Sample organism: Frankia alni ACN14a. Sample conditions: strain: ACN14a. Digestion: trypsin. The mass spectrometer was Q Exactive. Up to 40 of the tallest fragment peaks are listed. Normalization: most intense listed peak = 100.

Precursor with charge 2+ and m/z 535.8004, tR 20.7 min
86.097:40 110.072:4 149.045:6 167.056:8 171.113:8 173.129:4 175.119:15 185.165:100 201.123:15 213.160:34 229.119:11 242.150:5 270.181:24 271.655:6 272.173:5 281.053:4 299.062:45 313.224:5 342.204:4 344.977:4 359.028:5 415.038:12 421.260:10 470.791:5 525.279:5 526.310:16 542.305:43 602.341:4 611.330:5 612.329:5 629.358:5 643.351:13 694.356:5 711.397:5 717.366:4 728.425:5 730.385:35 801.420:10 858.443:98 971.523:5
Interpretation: VLGASTPAQAR
How sure: almost certain
Modifications: none
Formula: C45H79N15O15
Calculated mass: 1069.5880 Da
Error: -1.6 ppm
Source protein: Signal recognition particle receptor FtsY (ftsY, Q0RDN9)
Position in protein: 183-193
Protein's organism: Frankia alni
Neutral mass: 1069.586 Da
Stretches of unproven order: P7-A10
Peaks accounted for: immonium L/I 86.097 | int. LG 171.113 | y1 175.119 | a2 185.165 | b2 213.160 | int. LGA 242.150 | b3 270.181 | y5++ 271.655 | y5-NH3 525.279 | y5 542.305 | y6 643.351 | y7 730.385 | y8 801.420 | y9 858.443 | y10 971.523